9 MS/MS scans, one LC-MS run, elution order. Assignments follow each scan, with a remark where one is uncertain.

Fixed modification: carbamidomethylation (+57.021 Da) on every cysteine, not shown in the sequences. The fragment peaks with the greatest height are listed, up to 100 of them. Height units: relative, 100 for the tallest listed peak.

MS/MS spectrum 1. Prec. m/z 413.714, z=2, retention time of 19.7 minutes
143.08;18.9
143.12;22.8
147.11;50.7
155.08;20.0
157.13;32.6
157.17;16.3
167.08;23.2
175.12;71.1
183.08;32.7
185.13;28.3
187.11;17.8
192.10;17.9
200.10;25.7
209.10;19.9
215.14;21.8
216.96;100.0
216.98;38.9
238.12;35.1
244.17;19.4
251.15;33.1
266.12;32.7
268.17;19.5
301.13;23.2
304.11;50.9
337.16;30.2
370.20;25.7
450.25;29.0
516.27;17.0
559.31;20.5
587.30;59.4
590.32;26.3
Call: unidentified

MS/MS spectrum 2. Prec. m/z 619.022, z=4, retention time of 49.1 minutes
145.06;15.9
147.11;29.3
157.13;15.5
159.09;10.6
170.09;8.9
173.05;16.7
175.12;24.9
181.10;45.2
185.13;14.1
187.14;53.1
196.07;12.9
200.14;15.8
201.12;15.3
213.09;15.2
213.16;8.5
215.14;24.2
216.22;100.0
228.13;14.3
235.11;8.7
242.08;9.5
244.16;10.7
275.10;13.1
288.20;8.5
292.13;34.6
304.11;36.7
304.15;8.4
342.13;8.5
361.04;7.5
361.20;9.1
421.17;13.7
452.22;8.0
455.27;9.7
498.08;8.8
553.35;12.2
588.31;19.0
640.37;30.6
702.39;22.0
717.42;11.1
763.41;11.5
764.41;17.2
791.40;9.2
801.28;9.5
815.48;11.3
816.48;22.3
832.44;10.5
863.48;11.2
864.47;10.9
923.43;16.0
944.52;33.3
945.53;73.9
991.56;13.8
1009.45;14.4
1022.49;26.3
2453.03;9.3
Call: DGSGDSHPDFPEDADVDLKDVDK
Confidence in the match: 0.60
Not ruled out: none
Peaks accounted for: 145.06 -> a2 | 147.11 -> y1 | 173.05 -> b2 | 242.08 -> b3-H2O | 361.20 -> y3 | 717.42 -> y6 | 832.44 -> y7

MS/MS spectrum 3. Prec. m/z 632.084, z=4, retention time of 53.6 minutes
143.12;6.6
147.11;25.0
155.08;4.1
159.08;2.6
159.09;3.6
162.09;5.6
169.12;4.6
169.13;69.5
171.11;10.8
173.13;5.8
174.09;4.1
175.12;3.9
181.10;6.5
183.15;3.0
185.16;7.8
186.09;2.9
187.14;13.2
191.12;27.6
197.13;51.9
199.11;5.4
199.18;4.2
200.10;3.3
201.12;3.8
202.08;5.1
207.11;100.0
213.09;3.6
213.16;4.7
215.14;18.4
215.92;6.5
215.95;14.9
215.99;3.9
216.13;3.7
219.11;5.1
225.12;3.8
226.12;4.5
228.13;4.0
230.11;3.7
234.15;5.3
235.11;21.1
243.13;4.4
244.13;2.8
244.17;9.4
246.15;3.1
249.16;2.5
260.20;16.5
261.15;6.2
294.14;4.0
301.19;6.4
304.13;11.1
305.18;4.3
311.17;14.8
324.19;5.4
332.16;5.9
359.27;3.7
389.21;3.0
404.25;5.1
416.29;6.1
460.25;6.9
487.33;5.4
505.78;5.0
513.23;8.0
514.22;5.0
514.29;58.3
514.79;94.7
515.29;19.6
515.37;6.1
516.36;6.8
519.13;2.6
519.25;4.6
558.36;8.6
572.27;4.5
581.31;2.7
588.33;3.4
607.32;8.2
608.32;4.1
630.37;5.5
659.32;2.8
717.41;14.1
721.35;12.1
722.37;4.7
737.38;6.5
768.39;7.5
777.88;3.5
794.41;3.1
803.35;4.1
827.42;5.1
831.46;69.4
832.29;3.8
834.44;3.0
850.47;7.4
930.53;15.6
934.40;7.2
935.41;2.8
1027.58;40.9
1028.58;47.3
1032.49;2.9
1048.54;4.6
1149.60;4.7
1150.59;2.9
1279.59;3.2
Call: AFPGPLGKDETHKVDVINFAQNK
Confidence in the match: 0.90
Not ruled out: none
Calculated monoisotopic mass: 2524.3074 Da; Stretches of unproven order: A1-F2, G4-V14, D15-V16
Peaks accounted for: 147.11 -> y1 | 191.12 -> a2 | 219.11 -> b2 | 244.13 -> y2-NH3 | 261.15 -> y2 | 389.21 -> y3 | 460.25 -> y4 | 607.32 -> y5 | 721.35 -> y6 | 737.38 -> y20+++ | 834.44 -> y7 | 1048.54 -> y9
Likely interfering peptide: SFPVNSDVGVLK, 2+, precursor 631.34. Ions: 235.11 -> b2 | 260.20 -> y2 | 332.16 -> b3 | 359.27 -> y3 | 416.29 -> y4 | 717.41 -> y7 | 831.46 -> y8 | 1027.58 -> y10

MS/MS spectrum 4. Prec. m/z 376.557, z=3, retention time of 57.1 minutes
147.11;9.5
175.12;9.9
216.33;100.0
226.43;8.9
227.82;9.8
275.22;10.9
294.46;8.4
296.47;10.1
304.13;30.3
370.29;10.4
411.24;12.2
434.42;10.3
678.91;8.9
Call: LLETLFVHR
Confidence in the match: 0.35
Not ruled out: none
Peaks accounted for: 175.12 -> y1 | 411.24 -> y3

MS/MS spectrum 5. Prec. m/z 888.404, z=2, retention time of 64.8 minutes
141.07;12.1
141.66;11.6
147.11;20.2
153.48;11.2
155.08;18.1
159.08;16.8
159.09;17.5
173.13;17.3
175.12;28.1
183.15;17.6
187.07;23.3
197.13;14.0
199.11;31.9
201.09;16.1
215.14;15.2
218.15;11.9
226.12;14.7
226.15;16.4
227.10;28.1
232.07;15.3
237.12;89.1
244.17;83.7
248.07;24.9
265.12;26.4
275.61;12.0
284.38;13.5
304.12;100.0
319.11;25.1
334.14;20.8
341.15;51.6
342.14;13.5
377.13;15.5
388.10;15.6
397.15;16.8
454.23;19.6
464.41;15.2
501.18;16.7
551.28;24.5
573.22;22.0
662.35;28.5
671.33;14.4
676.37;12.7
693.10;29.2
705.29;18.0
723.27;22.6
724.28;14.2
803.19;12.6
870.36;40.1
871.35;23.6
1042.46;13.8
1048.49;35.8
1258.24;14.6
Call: none found

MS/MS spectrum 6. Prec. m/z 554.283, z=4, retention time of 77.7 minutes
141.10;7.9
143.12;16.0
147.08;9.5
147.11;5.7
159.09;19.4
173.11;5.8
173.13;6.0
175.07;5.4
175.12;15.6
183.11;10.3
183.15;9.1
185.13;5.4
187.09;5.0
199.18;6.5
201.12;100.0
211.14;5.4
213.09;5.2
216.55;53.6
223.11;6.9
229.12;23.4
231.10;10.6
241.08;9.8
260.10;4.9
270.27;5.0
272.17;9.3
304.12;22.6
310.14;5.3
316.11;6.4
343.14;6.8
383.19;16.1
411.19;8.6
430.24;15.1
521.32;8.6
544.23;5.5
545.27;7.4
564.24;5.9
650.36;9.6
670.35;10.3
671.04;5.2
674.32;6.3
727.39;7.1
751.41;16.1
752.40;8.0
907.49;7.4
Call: none found

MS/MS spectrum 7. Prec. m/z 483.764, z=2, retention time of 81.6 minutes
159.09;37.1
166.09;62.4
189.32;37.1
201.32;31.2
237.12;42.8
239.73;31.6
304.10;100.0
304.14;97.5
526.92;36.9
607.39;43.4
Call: no confident match

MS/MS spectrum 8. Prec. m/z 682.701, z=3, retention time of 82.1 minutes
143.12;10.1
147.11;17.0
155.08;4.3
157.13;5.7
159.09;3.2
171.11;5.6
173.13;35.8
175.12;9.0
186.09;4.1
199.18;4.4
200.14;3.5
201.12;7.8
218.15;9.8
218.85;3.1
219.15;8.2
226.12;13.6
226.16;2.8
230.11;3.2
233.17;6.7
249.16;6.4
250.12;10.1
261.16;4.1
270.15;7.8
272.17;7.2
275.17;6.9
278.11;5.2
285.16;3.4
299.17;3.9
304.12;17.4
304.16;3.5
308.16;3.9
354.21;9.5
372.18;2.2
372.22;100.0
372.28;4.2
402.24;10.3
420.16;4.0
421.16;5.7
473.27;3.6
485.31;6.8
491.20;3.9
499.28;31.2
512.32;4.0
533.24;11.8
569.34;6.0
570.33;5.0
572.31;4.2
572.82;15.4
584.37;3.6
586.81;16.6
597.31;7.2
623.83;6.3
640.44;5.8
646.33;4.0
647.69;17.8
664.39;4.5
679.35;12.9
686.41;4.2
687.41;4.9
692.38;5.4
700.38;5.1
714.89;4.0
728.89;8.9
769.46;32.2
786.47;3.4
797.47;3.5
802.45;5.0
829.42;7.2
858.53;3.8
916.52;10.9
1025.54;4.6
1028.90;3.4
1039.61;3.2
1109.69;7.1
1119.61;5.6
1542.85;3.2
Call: no confident match

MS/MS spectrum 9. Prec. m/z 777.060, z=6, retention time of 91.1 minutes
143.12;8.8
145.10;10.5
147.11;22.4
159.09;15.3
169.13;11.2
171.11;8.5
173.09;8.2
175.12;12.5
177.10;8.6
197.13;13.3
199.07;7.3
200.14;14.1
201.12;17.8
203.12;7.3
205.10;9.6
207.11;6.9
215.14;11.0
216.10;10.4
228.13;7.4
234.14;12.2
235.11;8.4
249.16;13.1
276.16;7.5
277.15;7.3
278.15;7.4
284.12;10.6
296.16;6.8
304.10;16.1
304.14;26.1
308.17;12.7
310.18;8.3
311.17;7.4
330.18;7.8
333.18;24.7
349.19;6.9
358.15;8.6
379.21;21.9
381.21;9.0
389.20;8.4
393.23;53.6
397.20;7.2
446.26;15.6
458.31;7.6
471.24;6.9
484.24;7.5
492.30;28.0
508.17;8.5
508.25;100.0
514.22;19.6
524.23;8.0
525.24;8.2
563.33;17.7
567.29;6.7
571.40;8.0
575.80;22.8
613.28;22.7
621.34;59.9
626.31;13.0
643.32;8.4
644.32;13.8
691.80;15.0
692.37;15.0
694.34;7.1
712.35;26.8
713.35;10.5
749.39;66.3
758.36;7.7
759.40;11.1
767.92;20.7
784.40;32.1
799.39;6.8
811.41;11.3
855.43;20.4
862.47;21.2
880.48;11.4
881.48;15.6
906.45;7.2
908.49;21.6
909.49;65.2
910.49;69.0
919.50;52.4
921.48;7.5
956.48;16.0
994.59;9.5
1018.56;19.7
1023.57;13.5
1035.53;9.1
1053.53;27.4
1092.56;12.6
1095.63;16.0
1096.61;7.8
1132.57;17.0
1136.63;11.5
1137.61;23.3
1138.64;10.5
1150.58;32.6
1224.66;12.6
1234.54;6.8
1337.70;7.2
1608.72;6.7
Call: not identified

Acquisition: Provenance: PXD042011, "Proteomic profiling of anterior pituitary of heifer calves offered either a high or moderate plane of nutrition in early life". The sample was sourced from Bos taurus. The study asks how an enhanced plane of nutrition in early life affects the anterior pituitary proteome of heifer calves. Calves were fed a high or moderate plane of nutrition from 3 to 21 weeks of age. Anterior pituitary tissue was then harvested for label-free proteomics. Conditions of this sample: material: anterior pituitary; time: 21 weeks of age. Protease used: trypsin. Acquisition: HCD on Q Exactive HF.